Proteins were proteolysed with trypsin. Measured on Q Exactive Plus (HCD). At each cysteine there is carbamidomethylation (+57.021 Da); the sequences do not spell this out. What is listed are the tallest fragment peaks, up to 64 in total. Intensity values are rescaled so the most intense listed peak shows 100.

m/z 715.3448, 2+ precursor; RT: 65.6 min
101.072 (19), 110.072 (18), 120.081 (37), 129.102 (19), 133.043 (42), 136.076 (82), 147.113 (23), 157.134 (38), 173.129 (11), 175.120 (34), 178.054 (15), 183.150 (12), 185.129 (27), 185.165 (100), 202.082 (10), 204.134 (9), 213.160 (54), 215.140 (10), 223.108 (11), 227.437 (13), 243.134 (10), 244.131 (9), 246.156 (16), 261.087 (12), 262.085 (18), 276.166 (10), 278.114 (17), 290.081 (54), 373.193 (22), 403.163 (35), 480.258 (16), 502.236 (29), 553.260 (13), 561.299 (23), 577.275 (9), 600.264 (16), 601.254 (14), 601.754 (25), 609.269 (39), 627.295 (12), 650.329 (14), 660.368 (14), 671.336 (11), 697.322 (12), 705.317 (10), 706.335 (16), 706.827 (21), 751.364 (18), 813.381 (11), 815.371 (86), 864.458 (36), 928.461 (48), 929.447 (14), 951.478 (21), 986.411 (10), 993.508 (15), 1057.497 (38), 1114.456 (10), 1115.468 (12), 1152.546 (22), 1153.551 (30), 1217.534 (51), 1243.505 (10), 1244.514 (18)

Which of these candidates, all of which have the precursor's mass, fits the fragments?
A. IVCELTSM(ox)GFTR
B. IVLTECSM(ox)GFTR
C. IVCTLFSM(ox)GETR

Answer: A (IVCELTSM(ox)GFTR). Ion matches (b and y): 12 for A, 7 for B and 7 for C.

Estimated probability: 99%
Fragment assignments: 120.081 Imm-F | 133.043 Imm-C(cam) | 175.120 y1+ | 185.165 a2+ | 213.160 b2+ | 215.140 internal LT | 243.134 internal EL | 262.085 internal CE-CO | 276.166 y2+ | 290.081 internal CE | 373.193 b3+ | 403.163 internal CEL | 480.258 y4+ | 502.236 b4+ | 577.275 y10-CH4SO++ | 600.264 y10-H2O++ | 609.269 y10++ | 627.295 y5+ | 650.329 y6-CH4SO+ | 706.335 prec-H2O++ | 706.827 prec-NH3++ | 815.371 y7+ | 864.458 y8-CH4SO+ | 928.461 y8+ | 993.508 y9-CH4SO+ | 1057.497 y9+ | 1217.534 y10+